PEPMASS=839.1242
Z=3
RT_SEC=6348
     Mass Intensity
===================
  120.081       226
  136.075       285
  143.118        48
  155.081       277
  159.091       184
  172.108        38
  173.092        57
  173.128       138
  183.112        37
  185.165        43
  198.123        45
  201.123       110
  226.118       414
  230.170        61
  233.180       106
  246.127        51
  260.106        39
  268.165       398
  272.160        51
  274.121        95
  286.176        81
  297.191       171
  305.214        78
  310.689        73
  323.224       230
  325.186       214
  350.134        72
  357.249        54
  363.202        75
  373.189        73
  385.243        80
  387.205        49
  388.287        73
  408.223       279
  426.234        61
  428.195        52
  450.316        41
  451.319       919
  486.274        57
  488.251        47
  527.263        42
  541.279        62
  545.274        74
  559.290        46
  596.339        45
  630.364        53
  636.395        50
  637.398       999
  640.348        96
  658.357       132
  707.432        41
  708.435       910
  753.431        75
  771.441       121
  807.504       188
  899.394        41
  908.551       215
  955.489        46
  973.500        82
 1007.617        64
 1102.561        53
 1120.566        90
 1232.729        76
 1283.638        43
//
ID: ATLVC[+57.0215]LISDFYPGAVTVAWK[+304.2071], 99%
Modifications: carbamidomethylation on C5 and a TMTpro tag on K20 | Mass error: -0.4 ppm | Cleavages seen: 15 of 19 | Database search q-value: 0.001 | Neutral mass: 2514.351 Da | Order not fixed by the main ion series: A1-T2, S8-D9, P12-A14
Peak annotations: 451.319 is y1 | 637.398 is y2 | 708.435 is y3 | 807.504 is y4 | 908.551 is y5 | 1007.617 is y6 | 1232.729 is y9 | 173.092 is b2 | 286.176 is b3 | 385.243 is b4 | 545.274 is b5 | 658.357 is b6 | 771.441 is b7 | 973.500 is b9 | 1120.566 is b10 | 1283.638 is b11 | 310.689 is y2-NH3²⁺ | 155.081 is b2-H2O | 268.165 is b3-H2O | 527.263 is b5-H2O | 640.348 is b6-H2O | 753.431 is b7-H2O | 955.489 is b9-H2O | 1102.561 is b10-H2O | 357.249 is a4 | 630.364 is a6 | 173.128 is int. IS-CO | 183.112 is int. IS-H2O | 201.123 is int. IS | 226.118 is int. PGA | 246.127 is int. C[+57.0215]L-CO | 260.106 is int. VC[+57.0215] | 272.160 is int. AVT | 274.121 is int. C[+57.0215]L | 325.186 is int. PGAV | 350.134 is int. SDF | 373.189 is int. LVC[+57.0215] | 387.205 is int. C[+57.0215]LI | 426.234 is int. PGAVT | 486.274 is int. LVC[+57.0215]L | 120.081 is imm. F | 136.075 is imm. Y | 159.091 is imm. W | 305.214 is whole tag

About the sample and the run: The origin of the sample is Homo sapiens. Proteolysis was carried out with trypsin. Note that the data were acquired on Orbitrap Exploris 480 with HCD fragmentation.